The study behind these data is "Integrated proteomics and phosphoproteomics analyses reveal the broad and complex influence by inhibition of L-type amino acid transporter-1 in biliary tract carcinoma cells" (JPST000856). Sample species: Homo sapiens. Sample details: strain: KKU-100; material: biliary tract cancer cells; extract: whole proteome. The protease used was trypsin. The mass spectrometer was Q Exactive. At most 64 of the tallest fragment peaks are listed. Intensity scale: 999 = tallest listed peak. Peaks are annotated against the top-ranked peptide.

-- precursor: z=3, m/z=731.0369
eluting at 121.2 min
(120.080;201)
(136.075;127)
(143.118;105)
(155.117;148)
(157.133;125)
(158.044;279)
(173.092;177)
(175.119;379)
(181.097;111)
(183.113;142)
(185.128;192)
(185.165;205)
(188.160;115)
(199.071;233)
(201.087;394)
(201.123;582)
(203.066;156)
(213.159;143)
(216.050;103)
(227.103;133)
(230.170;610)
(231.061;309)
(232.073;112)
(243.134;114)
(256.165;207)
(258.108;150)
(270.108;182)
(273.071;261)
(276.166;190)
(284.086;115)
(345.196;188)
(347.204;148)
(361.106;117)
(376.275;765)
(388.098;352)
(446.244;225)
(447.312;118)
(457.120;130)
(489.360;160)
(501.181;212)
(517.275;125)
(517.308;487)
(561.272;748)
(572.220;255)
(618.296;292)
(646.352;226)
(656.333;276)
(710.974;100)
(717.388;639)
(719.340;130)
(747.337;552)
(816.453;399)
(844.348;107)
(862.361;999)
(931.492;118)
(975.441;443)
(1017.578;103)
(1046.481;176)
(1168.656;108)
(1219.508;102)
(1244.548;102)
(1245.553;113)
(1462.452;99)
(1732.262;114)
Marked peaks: b6+ at 862.361, b3+ at 561.272, y7+ at 717.388, intact tag at 230.170, internal SL at 201.123, b5+ at 747.337, y5+ at 517.308, b7+ at 975.441, y8+ at 816.453, internal AE at 201.087, y1+ at 175.119, b4+ at 618.296, y6+ at 646.352, b2+ at 446.244, internal LV-CO at 185.165, internal IA at 185.128, y2+ at 276.166, b1+ at 345.196, internal AT at 173.092, b8+ at 1046.481, internal AEG at 258.108, y3+ at 347.204, internal LV at 213.159, internal SL-H2O at 183.113, a5+ at 719.340, internal IA-CO at 157.133, b10-H2O+ M+1 at 1245.553, b6-H2O+ at 844.348, b10-H2O+ at 1244.548
Leading candidate: [TMT6plex]-DTN[Deamidated]GEN[Deamidated]IAESLVAEGLATR (confident, 99%)
Modifications: a TMT 6/10/11-plex tag on the N-terminus, deamidation on N3 and deamidation on N6
Monoisotopic mass: 2190.0855 Da
Precursor error: +1.5 ppm
Intensity explained: 60%
Neutral mass: 2190.089 Da